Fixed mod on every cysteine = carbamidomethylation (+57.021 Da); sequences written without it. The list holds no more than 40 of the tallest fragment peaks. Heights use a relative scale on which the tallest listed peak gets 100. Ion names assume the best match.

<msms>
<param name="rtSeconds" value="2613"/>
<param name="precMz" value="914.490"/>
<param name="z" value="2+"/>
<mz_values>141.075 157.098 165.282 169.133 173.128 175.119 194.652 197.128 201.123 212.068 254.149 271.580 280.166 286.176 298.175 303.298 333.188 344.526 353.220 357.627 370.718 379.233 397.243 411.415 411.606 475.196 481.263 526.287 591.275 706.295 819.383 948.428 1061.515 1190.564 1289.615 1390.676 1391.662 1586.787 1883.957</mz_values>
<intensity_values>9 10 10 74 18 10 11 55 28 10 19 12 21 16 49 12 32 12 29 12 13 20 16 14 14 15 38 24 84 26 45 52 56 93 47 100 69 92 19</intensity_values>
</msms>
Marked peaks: 175.119 -> y1; 333.188 -> y3; 591.275 -> y5; 706.295 -> y6; 819.383 -> y7; 948.428 -> y8; 1061.515 -> y9; 1190.564 -> y10; 1289.615 -> y11; 1390.676 -> y12; 1586.787 -> y14; 169.133 -> int(PV-CO); 173.128 -> int(VT-CO); 197.128 -> int(PV); 201.123 -> int(VT); 280.166 -> int(PVT-H2O); 298.175 -> int(PVT); 397.243 -> int(PVTV); 526.287 -> int(PVTVE)
Sequence: IKPVTVELELDEEGTR
Probability correct: 99%
Mods: none
Molecular formula: C79H134N20O29
Calculated monoisotopic mass: 1826.9626 Da
Matched intensity: 72%
Bond coverage: 11 of 15
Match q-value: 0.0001
Protein match: Septin spn3 (MMYC01_201284, A0A175WFT3)
Position in protein: 58-73

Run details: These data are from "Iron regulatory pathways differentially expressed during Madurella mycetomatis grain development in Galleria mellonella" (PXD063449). Sample species: Madurella mycetomatis. Experimental condition: strain: MM55; material: mycelia; treatment: iron limitation; time: 7 days; medium: iron-deplete yeast nitrogen base with glucose and glutamine, pH 6.5; extract: SDS lysate, FASP tryptic digest. The proteins were cleaved with trypsin. The peptide ions were fragmented by HCD; the mass spectrometer was Q Exactive.